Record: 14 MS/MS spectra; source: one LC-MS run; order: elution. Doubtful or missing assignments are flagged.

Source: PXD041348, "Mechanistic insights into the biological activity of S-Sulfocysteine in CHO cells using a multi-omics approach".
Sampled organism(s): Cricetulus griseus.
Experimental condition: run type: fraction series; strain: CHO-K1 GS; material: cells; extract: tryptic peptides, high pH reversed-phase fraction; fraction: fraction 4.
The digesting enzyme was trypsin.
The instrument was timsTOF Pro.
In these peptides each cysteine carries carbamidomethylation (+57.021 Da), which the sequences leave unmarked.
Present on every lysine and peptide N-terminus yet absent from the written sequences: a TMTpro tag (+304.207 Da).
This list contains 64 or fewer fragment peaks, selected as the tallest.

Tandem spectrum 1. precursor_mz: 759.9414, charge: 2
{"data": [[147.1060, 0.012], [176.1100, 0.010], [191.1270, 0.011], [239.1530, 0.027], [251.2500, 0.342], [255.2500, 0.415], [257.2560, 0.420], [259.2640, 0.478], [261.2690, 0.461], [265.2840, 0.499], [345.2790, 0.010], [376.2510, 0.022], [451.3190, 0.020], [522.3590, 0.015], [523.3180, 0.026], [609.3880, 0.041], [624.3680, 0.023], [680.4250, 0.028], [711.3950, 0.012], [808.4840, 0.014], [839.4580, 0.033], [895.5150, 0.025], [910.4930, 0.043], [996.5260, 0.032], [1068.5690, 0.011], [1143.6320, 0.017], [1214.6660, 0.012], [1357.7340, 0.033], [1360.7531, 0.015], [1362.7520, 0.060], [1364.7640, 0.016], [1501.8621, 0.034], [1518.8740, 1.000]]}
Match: AFTSQASAK
Reliability: 0.90
Peak annotations:
451.3190	y1
522.3590	y2
609.3880	y3
680.4250	y4
808.4840	y5
895.5150	y6
1143.6320	y8
376.2510	b1
523.3180	b2
624.3680	b3
711.3950	b4
839.4580	b5
910.4930	b6
1068.5690	b8
1518.8740	p

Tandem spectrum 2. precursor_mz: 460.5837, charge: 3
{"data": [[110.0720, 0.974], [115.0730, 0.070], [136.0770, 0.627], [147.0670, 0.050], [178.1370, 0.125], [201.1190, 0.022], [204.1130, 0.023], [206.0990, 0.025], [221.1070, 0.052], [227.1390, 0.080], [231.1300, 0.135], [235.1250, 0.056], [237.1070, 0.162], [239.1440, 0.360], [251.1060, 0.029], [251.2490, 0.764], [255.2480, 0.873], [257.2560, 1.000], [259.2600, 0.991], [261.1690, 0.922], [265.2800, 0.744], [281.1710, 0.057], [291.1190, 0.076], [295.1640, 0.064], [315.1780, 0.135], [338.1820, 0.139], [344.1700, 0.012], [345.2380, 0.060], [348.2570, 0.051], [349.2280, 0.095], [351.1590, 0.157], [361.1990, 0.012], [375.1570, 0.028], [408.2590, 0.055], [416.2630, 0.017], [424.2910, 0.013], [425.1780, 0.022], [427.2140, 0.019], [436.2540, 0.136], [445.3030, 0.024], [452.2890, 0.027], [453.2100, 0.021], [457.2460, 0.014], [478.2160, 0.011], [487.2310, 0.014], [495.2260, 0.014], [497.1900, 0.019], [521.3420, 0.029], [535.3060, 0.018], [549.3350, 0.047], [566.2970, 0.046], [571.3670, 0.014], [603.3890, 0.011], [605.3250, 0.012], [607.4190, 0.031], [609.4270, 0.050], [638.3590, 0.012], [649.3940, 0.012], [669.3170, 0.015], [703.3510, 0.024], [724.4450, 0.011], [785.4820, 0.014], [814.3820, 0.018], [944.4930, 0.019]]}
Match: MLQHIDYR
Reliability: 0.99
Peak annotations:
338.1820	y2
453.2100	y3
566.2970	y4
703.3510	y5
944.4930	y7
436.2540	b1
549.3350	b2
814.3820	y6-NH3
408.2590	a1
521.3420	a2
110.0720	imm(H)
136.0770	imm(Y)

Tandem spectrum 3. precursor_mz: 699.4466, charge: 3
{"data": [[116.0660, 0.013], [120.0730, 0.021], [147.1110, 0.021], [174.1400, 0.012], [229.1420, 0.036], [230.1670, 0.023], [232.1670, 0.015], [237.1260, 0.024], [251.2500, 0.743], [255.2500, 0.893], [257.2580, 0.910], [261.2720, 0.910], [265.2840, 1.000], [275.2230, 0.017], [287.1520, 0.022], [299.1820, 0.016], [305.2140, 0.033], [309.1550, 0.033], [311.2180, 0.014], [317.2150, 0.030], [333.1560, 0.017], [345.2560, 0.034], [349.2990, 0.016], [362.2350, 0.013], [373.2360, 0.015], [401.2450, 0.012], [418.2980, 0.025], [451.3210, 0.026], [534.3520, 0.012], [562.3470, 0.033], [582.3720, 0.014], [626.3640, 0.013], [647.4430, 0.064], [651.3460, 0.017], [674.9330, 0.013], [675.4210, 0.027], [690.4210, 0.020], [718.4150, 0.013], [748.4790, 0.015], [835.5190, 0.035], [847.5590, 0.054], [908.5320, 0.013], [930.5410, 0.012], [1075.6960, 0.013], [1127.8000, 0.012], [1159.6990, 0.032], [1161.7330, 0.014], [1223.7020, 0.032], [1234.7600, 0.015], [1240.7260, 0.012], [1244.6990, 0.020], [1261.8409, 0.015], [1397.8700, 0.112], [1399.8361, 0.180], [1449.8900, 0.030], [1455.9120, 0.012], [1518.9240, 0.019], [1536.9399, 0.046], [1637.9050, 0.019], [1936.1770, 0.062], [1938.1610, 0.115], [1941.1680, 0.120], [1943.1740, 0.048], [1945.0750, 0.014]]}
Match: ISKPGAVSTPVK
Reliability: 0.90
Peak annotations:
451.3210	y1
647.4430	y3
748.4790	y4
835.5190	y5
1159.6990	y9
418.2980	b1
674.9330	b8 2+
1449.8900	b9
305.2140	intact tag

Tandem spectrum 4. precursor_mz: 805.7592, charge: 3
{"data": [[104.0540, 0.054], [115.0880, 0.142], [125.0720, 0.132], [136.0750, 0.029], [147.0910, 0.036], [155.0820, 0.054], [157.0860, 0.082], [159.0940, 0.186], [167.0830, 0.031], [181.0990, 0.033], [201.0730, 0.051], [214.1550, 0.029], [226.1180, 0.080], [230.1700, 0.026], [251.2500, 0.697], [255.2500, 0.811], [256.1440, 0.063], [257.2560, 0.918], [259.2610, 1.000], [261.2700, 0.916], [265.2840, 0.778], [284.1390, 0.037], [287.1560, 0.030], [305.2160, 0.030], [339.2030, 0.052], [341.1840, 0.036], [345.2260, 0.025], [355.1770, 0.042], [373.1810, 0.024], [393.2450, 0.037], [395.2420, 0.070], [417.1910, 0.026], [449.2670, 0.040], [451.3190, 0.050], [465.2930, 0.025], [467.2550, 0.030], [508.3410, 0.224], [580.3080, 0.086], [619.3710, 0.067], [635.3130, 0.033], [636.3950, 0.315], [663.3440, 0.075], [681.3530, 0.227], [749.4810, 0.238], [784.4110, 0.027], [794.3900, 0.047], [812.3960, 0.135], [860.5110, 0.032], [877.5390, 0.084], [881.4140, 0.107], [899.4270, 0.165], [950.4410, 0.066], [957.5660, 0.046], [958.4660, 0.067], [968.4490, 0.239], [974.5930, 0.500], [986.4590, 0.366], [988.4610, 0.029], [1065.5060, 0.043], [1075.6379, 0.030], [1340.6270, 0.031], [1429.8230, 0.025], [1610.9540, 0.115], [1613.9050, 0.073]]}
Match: GSMTMSSPWATPQLQGK
Reliability: 0.99
Peak annotations:
451.3190	y1
508.3410	y2
636.3950	y3
749.4810	y4
877.5390	y5
974.5930	y6
1075.6379	y7
449.2670	b2
580.3080	b3
681.3530	b4
812.3960	b5
899.4270	b6
986.4590	b7
1340.6270	b10
619.3710	y3-NH3
860.5110	y5-NH3
957.5660	y6-NH3
663.3440	b4-H2O
794.3900	b5-H2O
881.4140	b6-H2O
968.4490	b7-H2O
1065.5060	b8-H2O
958.4660	a7
339.2030	int. PQL
355.1770	int. PWA
104.0540	imm(M)
159.0940	imm(W)
305.2160	intact tag

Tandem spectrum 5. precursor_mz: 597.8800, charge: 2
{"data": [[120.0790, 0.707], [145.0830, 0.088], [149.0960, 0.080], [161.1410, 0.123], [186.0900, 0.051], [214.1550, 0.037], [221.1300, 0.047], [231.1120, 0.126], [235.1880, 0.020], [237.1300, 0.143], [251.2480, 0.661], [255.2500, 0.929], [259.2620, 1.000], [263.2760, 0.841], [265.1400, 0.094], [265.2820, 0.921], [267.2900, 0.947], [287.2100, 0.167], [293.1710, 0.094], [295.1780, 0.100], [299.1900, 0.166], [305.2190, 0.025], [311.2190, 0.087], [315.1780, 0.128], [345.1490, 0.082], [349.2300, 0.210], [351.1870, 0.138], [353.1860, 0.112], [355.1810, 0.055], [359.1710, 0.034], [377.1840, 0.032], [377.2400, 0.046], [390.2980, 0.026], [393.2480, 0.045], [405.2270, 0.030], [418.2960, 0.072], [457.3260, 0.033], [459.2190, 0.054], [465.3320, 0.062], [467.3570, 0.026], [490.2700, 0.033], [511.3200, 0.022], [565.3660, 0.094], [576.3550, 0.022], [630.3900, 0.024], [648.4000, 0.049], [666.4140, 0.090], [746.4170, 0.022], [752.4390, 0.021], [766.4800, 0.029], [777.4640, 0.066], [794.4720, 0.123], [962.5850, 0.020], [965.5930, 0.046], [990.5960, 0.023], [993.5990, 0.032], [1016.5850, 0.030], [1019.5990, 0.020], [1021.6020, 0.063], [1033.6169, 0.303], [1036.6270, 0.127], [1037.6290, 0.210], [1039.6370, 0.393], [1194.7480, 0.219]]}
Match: LFTQILR
Reliability: 0.90
Peak annotations:
630.3900	y5
777.4640	y6
418.2960	b1
565.3660	b2
666.4140	b3
794.4720	b4
648.4000	b3-H2O
390.2980	a1
766.4800	a4
1194.7480	p
120.0790	imm(F)

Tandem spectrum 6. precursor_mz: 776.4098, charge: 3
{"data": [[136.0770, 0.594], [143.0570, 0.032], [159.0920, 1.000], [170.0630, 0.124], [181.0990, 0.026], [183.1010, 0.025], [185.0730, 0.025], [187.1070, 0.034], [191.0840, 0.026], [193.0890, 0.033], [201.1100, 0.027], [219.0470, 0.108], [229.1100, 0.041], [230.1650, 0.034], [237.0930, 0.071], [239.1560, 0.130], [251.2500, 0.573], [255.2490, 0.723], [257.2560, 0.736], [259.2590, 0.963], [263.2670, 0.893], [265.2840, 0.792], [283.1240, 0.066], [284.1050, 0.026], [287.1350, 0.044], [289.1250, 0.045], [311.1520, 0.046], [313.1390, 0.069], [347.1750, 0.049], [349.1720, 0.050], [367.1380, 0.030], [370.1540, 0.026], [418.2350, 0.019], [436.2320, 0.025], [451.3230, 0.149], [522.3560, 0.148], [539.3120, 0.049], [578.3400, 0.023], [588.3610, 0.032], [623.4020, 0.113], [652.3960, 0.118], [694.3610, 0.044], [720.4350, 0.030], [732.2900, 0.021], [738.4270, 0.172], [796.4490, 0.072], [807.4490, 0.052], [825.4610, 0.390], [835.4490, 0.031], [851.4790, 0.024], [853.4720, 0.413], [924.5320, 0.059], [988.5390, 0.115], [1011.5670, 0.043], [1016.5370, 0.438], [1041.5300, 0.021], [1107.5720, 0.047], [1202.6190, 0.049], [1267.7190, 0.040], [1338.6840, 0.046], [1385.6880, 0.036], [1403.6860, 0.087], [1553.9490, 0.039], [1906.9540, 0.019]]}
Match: FSLSGGYWNSVSDTAK
Reliability: 0.99
Peak annotations:
451.3230	y1
522.3560	y2
623.4020	y3
738.4270	y4
825.4610	y5
924.5320	y6
1011.5670	y7
539.3120	b2
652.3960	b3
796.4490	b5
853.4720	b6
1016.5370	b7
1202.6190	b8
1403.6860	b10
807.4490	y5-H2O
835.4490	b6-H2O
1385.6880	b10-H2O
988.5390	a7
136.0770	imm(Y)
159.0920	imm(W)

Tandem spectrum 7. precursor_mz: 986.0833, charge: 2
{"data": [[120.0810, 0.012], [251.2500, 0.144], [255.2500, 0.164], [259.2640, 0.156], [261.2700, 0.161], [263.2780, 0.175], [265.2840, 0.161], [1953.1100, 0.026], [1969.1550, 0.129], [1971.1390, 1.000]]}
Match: MSGLIVGSAFGPVK
Reliability: 0.60
Alternatives: other 0.40
Peak annotations:
120.0810	imm(F)

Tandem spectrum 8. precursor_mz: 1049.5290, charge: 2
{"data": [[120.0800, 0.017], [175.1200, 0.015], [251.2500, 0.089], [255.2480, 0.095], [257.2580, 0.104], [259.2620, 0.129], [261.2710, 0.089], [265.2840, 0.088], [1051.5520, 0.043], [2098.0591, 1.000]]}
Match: NYMAFLDSQTSTFIR
Reliability: 0.60
Alternatives: other 0.40
Peak annotations:
175.1200	y1
2098.0591	p
120.0800	imm(F)

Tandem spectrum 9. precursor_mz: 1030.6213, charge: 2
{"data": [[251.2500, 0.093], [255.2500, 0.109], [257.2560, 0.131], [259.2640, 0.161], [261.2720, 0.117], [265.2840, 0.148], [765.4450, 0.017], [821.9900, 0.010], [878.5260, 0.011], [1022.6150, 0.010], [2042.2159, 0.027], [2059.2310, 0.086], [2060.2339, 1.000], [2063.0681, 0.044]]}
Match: NPLGNVGLLIGEAGK
Reliability: 0.60
Alternatives: other 0.40
Peak annotations:
765.4450	y5
878.5260	y6
2060.2339	p

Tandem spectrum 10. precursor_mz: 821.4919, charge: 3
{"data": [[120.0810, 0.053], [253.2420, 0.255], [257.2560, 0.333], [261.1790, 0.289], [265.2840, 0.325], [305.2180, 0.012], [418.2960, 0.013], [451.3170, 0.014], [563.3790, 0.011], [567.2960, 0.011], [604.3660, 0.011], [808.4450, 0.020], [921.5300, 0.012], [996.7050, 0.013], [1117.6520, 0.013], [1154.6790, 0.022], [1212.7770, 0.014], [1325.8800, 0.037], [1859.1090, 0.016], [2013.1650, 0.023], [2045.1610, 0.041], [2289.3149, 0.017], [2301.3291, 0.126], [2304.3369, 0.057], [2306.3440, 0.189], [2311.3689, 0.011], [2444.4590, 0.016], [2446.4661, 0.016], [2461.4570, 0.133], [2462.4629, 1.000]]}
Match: IGEGFLTDLSELKK
Reliability: 0.90
Peak annotations:
451.3170	y1
996.7050	y3
563.3790	y4 2+
1212.7770	y5
1325.8800	y6
1859.1090	y11
2045.1610	y13
418.2960	b1
604.3660	b3
808.4450	b5
921.5300	b6
2462.4629	p
120.0810	imm(F)

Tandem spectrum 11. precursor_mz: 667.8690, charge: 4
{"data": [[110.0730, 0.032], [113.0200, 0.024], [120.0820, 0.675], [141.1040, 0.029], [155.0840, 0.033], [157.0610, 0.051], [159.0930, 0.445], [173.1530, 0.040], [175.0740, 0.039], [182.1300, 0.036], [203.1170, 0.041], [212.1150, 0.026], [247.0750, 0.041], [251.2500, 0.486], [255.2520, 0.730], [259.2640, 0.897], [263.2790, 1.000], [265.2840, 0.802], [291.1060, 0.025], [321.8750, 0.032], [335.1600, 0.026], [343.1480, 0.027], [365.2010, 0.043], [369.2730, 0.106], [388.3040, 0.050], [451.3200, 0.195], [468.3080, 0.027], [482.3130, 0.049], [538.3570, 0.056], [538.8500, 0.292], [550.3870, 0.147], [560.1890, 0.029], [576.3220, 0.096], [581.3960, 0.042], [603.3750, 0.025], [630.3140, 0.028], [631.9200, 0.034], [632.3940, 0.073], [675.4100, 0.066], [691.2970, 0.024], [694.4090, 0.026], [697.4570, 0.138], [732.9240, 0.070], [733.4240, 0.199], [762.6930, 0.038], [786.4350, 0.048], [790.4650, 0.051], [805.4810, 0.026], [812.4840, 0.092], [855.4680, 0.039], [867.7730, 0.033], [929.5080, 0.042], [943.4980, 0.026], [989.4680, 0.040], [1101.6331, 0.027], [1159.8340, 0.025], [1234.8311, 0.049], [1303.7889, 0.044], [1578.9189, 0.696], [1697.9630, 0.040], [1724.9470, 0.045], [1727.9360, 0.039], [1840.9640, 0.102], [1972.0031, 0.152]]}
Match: KPELWSDNFMDFVK
Reliability: 0.99
Peak annotations:
451.3200	y1
550.3870	y2
697.4570	y3
812.4840	y4
482.3130	b3 2+
538.8500	b4 2+
675.4100	b6 2+
732.9240	b7 2+
1972.0031	b11
120.0820	imm(F)
159.0930	imm(W)

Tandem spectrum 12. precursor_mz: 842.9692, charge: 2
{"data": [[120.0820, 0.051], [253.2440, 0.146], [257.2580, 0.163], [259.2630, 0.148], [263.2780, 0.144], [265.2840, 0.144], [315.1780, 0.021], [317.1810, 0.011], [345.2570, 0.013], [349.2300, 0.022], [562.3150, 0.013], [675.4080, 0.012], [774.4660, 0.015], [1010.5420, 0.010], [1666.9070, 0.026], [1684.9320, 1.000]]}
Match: QEIVSLFNAFGR
Reliability: 0.90
Peak annotations:
1010.5420	y9
562.3150	b2
675.4080	b3
774.4660	b4
1684.9320	p
120.0820	imm(F)

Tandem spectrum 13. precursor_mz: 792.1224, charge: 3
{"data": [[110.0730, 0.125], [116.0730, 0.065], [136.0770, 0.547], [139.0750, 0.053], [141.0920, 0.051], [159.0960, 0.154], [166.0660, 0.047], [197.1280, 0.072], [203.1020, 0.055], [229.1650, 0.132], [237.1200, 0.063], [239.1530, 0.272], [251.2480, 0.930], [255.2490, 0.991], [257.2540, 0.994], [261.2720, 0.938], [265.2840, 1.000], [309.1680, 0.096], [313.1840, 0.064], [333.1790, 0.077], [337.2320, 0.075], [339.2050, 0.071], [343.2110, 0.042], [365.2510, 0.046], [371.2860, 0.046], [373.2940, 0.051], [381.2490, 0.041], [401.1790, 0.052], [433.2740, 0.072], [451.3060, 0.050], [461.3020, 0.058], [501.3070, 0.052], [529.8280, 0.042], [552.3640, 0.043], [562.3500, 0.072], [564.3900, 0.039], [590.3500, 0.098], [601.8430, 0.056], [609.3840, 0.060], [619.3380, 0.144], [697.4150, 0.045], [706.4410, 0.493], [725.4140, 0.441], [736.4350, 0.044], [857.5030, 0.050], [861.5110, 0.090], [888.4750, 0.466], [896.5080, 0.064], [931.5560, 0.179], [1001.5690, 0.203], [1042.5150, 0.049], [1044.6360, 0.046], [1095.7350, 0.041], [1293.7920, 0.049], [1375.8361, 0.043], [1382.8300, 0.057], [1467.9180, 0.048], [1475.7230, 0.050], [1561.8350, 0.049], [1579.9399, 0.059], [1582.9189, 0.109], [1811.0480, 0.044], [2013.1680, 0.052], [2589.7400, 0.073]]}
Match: GSLYYLLSELPQPGTK
Reliability: 0.99
Peak annotations:
552.3640	y2
609.3840	y3
706.4410	y4
931.5560	y6
1044.6360	y7
562.3500	b3
725.4140	b4
888.4750	b5
1001.5690	b6
697.4150	a4
339.2050	int. LPQ
136.0770	imm(Y)

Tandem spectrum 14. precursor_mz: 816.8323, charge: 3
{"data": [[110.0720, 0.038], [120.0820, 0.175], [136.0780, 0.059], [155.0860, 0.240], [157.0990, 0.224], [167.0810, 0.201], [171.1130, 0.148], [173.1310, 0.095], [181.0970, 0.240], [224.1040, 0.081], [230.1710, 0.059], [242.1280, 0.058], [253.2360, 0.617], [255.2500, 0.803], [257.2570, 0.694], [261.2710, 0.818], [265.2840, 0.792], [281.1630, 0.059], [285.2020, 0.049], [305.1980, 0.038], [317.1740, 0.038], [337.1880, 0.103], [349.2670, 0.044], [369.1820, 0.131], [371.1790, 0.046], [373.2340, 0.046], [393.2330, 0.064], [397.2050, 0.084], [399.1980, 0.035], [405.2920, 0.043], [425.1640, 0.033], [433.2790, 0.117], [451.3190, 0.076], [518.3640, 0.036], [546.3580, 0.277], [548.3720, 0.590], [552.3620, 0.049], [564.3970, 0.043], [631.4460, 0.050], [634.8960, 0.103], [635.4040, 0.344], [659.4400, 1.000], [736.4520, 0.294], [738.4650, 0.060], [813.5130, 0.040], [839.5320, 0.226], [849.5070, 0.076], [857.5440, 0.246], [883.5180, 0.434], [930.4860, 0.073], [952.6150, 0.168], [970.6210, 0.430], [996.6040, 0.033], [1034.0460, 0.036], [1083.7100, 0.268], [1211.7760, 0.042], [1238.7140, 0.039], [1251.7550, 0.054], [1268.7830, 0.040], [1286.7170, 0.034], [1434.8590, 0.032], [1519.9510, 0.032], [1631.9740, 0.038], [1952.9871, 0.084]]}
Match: QLLPTLLQGPSIFTSPK
Reliability: 0.99
Peak annotations:
451.3190	y1
548.3720	y2
635.4040	y3
736.4520	y4
883.5180	y5
996.6040	y6
546.3580	b2
659.4400	b3
857.5440	b5
970.6210	b6
1083.7100	b7
1211.7760	b8
1268.7830	b9
839.5320	b5-H2O
952.6150	b6-H2O
1251.7550	b9-NH3
1434.8590	b11-H2O
518.3640	a2
631.4460	a3
120.0820	imm(F)